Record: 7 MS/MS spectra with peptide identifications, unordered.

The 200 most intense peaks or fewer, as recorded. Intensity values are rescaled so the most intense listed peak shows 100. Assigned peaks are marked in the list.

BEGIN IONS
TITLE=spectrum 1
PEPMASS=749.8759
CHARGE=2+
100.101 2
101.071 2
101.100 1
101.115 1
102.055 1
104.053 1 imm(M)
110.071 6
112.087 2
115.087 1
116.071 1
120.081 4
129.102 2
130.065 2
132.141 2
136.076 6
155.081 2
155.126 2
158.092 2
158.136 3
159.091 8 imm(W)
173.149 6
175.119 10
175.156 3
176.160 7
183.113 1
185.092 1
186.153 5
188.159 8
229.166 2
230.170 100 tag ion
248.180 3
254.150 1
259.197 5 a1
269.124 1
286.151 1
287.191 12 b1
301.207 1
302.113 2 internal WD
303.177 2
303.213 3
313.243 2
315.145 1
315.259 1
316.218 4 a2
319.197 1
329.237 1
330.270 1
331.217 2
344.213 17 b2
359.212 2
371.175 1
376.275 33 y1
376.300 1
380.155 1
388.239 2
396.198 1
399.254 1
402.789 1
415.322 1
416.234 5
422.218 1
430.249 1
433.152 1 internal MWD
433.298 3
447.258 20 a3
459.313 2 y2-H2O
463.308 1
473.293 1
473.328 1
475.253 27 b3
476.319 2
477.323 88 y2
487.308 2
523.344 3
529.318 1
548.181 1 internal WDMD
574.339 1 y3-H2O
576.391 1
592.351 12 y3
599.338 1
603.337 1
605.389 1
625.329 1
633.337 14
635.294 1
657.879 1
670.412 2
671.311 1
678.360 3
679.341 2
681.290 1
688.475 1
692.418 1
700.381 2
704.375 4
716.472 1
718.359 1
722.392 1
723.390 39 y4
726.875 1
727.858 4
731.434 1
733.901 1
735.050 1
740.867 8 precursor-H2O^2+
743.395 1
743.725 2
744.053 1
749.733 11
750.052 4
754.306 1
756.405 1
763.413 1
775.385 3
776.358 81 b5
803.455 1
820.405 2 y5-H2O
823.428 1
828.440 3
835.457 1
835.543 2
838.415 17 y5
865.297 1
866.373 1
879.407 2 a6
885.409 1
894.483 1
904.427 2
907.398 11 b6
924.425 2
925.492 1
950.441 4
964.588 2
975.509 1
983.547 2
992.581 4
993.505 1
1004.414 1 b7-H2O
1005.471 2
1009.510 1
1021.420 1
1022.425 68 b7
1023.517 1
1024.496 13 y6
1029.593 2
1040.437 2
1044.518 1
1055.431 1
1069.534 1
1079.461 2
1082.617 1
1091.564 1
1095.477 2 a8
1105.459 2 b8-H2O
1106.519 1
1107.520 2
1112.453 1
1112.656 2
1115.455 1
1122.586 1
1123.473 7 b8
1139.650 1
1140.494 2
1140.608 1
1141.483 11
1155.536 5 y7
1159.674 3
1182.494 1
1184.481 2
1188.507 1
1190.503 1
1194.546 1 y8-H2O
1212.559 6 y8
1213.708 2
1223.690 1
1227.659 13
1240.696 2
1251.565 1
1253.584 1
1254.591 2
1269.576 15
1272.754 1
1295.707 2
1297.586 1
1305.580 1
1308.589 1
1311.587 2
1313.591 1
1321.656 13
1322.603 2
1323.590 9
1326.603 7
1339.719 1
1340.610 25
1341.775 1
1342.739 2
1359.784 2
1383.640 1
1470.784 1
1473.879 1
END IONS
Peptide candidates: {"(tmt)-GGMWDMDTK(tmt)": 0.99}

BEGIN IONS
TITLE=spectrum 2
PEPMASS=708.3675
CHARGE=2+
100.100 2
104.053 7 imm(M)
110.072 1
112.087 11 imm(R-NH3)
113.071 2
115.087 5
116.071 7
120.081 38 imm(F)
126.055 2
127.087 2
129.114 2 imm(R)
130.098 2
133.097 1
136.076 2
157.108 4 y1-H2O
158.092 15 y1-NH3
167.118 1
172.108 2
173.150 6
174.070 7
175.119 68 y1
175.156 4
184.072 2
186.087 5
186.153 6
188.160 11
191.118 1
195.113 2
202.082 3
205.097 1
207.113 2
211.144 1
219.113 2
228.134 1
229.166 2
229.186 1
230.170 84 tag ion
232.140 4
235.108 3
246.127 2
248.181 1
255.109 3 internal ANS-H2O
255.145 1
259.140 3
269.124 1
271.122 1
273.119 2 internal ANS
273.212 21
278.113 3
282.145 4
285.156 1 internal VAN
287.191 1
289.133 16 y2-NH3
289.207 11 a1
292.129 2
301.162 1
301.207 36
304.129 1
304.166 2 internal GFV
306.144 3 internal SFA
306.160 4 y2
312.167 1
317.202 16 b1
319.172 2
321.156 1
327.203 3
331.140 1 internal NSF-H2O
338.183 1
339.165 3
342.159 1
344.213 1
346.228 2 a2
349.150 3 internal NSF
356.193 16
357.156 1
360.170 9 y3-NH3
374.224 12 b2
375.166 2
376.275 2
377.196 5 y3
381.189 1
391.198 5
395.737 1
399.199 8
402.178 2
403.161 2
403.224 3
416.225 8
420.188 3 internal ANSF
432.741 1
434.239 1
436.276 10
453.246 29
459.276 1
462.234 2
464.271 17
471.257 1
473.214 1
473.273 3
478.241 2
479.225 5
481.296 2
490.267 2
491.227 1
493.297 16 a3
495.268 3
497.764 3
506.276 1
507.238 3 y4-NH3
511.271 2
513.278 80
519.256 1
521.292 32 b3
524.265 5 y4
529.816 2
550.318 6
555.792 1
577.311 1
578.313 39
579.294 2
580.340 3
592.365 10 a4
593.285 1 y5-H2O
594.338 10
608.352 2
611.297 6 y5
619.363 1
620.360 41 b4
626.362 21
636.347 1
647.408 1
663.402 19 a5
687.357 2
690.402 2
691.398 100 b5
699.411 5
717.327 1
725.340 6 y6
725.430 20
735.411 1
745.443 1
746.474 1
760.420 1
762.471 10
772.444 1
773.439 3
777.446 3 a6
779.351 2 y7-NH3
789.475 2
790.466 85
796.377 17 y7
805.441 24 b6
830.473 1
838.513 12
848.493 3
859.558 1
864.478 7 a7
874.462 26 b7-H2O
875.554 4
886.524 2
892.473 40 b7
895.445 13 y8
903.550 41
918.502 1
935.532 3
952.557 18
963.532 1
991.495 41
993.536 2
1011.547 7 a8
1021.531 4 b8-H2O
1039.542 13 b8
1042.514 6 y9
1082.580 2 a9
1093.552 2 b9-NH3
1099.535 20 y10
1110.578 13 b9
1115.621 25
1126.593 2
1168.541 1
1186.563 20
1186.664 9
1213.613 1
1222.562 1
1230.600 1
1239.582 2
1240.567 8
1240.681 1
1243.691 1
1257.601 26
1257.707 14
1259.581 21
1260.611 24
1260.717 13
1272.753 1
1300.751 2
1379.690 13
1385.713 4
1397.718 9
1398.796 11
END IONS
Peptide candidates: {"(tmt)-SGFVANSFAMR": 0.99}

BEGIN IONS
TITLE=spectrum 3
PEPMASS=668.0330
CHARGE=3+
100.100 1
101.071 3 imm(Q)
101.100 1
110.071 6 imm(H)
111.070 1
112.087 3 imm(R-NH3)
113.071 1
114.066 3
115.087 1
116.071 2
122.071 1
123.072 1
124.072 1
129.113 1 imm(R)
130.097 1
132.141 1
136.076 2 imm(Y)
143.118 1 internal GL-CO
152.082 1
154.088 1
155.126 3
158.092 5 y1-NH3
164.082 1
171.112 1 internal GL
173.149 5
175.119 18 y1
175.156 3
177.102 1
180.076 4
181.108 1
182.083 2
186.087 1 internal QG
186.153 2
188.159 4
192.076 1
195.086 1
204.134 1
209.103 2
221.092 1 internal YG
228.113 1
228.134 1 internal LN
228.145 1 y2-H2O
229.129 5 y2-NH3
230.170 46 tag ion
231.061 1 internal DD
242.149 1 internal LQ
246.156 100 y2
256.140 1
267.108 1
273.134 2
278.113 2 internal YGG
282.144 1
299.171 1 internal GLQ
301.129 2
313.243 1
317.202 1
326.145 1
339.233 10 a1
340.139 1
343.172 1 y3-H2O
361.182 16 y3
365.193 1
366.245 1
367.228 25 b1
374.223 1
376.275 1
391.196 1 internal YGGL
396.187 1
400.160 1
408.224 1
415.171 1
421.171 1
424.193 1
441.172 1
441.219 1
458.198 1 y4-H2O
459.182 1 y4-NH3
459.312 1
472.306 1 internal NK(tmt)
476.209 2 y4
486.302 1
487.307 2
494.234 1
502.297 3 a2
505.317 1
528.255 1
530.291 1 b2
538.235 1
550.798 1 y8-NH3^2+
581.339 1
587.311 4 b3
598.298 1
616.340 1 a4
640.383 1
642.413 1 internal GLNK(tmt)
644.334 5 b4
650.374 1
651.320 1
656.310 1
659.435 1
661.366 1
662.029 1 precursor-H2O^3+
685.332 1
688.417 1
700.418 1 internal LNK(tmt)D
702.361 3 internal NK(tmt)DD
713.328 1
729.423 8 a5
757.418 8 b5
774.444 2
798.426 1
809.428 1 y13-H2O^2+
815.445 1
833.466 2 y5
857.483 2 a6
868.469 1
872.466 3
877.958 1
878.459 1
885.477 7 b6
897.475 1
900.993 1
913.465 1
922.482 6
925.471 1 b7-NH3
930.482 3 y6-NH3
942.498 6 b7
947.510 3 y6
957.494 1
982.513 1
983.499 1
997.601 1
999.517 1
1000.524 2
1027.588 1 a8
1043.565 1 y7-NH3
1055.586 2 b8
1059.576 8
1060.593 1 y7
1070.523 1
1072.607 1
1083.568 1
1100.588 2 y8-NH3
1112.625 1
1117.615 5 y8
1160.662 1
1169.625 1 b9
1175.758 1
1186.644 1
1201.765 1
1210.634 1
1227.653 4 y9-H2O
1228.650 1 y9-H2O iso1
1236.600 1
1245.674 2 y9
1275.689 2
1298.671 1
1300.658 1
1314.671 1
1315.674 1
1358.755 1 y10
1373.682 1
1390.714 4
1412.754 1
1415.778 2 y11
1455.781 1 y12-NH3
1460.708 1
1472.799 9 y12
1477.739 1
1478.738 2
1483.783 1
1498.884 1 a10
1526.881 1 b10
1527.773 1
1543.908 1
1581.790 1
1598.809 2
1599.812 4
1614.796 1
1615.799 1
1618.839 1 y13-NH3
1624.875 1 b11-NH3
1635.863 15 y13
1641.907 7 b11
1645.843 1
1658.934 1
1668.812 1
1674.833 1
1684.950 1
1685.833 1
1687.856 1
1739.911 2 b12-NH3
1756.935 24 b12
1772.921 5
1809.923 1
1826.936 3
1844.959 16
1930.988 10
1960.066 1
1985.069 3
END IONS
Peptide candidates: {"(tmt)-HYGGLQGLNK(tmt)DDAR": 0.99}

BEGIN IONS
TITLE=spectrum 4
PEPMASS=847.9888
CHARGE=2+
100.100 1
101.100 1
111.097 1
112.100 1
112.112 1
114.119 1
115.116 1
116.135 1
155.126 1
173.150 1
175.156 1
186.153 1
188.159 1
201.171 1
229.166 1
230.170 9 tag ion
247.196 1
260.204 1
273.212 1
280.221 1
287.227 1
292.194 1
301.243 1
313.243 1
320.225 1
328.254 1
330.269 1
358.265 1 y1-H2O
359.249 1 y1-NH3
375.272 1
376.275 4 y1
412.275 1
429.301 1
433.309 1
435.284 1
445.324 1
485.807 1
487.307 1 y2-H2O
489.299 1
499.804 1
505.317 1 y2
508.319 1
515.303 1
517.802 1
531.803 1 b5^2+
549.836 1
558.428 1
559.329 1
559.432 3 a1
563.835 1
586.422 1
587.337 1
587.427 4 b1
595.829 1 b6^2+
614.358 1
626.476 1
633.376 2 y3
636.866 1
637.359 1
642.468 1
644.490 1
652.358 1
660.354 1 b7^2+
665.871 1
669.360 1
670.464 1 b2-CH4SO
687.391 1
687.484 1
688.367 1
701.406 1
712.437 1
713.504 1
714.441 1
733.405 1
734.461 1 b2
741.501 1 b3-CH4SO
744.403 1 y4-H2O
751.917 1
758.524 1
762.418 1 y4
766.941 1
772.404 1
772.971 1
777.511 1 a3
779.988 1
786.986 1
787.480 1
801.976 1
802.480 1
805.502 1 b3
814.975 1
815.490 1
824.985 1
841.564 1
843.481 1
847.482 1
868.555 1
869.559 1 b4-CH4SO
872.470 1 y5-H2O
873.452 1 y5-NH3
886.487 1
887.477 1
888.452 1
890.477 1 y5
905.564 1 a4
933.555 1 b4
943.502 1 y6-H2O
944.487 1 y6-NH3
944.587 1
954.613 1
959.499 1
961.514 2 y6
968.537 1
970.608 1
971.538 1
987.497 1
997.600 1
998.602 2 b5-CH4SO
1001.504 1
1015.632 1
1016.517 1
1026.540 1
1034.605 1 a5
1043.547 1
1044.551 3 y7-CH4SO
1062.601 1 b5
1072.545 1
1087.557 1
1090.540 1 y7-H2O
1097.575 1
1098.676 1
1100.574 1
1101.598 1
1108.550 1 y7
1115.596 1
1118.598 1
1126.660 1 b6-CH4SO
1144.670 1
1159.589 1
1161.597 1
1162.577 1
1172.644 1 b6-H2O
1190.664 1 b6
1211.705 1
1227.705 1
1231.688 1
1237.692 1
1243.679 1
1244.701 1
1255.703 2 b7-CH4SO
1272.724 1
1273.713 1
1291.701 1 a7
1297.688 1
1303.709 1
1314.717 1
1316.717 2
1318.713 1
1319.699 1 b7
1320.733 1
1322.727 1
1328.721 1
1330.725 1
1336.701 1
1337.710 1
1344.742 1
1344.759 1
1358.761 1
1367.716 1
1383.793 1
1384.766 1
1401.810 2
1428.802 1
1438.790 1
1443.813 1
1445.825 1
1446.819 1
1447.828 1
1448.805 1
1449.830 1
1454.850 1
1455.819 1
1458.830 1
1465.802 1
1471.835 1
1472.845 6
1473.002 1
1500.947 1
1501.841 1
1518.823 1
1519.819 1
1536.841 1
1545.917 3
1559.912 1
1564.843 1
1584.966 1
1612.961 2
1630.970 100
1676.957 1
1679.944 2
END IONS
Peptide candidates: {"(tmt)-K(tmt)M(ox)AQEQEK(tmt)": 0.90}

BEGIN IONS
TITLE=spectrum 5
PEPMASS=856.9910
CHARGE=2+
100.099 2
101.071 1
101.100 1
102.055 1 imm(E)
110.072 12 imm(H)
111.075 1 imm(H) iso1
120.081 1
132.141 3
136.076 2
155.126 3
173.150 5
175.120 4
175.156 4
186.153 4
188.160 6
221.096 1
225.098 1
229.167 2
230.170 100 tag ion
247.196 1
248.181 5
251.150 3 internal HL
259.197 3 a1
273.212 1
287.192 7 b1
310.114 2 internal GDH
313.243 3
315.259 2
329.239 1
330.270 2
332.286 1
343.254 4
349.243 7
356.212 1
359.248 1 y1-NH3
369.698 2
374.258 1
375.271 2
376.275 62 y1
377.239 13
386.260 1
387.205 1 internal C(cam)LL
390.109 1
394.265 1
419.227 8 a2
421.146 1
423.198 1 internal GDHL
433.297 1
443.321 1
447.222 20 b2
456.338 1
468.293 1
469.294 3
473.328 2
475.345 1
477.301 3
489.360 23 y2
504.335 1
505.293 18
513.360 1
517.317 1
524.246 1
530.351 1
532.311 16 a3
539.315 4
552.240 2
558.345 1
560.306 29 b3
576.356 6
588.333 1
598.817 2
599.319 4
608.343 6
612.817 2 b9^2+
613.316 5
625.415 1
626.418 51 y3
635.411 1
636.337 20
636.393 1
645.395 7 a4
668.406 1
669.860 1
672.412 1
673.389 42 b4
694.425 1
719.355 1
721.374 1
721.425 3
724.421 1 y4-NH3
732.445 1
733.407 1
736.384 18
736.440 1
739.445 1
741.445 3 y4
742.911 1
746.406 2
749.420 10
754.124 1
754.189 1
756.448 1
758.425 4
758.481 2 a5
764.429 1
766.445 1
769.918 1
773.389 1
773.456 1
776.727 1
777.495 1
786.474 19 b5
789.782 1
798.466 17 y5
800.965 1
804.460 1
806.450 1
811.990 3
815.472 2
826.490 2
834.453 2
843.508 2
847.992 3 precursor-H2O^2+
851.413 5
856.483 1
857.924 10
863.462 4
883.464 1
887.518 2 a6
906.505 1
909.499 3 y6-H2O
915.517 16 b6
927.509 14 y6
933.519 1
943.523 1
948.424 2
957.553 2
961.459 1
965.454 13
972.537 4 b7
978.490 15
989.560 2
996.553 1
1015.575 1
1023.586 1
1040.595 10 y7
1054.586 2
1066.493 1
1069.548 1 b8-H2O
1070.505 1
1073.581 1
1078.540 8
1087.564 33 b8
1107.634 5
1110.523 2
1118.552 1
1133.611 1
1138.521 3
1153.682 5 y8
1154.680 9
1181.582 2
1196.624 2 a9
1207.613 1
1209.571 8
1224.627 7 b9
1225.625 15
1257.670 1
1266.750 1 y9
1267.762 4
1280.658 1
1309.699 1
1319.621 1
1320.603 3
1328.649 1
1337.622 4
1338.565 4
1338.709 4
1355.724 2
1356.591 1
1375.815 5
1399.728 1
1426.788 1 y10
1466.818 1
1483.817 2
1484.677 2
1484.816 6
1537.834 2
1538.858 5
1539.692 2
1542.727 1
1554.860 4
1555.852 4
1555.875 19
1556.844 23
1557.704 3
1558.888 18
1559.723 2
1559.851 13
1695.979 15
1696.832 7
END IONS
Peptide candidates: {"(tmt)-GC(cam)LLIEGDHLK(tmt)": 0.99}

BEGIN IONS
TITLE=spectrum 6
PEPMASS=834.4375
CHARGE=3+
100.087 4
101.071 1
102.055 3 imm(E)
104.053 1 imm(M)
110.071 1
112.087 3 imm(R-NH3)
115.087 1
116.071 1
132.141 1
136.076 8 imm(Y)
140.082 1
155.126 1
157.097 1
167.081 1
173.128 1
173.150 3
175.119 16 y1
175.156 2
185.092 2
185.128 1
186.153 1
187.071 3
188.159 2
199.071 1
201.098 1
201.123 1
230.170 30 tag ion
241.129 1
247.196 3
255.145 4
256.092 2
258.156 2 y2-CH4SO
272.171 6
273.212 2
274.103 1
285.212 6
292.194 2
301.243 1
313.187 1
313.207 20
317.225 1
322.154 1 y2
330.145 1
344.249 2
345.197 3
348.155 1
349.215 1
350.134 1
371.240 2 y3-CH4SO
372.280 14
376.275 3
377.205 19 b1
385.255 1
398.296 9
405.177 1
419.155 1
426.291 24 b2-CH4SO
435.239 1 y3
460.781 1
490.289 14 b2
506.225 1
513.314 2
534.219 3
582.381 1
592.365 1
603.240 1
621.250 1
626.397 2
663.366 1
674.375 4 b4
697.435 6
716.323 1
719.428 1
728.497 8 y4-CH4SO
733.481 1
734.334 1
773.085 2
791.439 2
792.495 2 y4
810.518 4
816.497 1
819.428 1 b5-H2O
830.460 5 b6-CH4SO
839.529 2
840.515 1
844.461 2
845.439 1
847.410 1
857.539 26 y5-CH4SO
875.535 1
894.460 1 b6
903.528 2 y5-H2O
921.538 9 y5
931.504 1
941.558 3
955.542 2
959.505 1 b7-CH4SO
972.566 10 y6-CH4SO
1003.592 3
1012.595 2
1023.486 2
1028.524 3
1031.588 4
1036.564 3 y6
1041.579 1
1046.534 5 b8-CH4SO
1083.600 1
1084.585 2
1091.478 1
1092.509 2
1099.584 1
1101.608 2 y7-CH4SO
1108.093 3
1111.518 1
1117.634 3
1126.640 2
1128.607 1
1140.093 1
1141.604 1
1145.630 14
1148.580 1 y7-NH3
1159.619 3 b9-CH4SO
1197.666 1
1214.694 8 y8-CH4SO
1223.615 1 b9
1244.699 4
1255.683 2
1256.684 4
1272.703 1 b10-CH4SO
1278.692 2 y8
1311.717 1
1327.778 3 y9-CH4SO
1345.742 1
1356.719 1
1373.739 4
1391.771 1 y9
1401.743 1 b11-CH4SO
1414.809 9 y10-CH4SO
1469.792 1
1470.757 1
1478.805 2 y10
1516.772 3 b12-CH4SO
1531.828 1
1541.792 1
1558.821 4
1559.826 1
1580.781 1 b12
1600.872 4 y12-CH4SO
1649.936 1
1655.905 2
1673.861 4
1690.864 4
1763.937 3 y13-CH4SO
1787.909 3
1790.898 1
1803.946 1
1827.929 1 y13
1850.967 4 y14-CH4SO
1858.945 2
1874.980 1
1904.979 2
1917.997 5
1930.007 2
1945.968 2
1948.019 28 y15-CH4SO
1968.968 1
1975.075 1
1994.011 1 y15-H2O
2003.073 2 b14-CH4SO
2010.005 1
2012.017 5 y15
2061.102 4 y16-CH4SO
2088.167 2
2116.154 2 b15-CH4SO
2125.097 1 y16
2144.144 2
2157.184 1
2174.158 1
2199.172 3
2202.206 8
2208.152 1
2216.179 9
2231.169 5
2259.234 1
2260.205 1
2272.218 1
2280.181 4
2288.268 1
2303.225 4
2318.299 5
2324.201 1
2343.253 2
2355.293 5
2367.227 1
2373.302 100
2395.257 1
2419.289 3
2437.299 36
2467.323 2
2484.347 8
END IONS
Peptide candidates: {"(tmt)-M(ox)IPSYGESLIEDEK(tmt)LM(ox)R": 0.90}

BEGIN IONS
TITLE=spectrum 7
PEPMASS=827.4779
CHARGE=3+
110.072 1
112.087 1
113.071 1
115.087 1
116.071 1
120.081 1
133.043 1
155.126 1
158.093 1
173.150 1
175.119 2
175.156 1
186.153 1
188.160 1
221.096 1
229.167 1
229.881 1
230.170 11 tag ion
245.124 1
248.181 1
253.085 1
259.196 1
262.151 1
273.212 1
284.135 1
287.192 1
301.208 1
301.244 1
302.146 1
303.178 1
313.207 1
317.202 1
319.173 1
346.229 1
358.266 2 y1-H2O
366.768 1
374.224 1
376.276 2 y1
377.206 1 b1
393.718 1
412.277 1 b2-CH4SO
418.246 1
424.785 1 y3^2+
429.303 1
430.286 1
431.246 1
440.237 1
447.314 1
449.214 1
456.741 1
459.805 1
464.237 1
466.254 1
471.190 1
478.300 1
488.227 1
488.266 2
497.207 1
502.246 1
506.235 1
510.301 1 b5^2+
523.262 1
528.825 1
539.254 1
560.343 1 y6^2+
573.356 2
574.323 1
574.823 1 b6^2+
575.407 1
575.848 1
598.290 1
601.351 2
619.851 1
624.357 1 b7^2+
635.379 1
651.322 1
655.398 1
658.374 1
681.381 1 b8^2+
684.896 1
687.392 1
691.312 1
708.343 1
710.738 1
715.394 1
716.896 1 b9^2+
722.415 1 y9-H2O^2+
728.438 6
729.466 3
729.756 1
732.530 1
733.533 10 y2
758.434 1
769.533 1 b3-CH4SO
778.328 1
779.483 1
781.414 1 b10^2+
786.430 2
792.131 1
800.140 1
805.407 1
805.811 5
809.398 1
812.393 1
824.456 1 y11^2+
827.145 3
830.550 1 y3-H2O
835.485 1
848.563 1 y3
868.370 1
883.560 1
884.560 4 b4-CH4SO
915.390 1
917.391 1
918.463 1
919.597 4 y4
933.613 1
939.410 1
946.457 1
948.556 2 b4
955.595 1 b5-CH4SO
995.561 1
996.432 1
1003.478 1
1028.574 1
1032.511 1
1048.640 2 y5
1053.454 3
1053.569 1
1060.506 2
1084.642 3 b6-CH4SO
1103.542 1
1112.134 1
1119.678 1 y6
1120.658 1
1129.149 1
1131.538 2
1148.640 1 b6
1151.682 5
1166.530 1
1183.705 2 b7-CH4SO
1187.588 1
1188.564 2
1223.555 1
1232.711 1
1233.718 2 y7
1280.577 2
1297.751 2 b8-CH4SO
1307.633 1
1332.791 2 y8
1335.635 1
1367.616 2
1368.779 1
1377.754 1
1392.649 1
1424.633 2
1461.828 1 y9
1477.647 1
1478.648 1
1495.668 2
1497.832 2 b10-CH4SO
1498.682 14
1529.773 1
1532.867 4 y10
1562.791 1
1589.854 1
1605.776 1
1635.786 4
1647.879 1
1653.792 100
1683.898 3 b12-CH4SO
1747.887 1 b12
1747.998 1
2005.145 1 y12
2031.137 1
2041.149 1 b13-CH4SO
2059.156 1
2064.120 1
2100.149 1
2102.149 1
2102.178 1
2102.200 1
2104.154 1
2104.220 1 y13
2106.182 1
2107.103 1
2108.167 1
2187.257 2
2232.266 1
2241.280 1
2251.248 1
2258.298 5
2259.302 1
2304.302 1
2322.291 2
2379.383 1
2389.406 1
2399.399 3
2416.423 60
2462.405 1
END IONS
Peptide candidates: {"(tmt)-M(ox)VK(tmt)DAEVNAEADK(tmt)K(tmt)": 0.90}

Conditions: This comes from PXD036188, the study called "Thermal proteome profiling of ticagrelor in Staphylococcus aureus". Sample: Staphylococcus aureus. Cells or lysate treated with ticagrelor doses, heated across a temperature range; soluble protein collected, processed by modified SP3, trypsin-digested, TMT-labelled, analysed by shotgun LC-MS/MS on a Q Exactive Orbitrap. Protein cleavage by trypsin. Analysis was carried out on Q Exactive.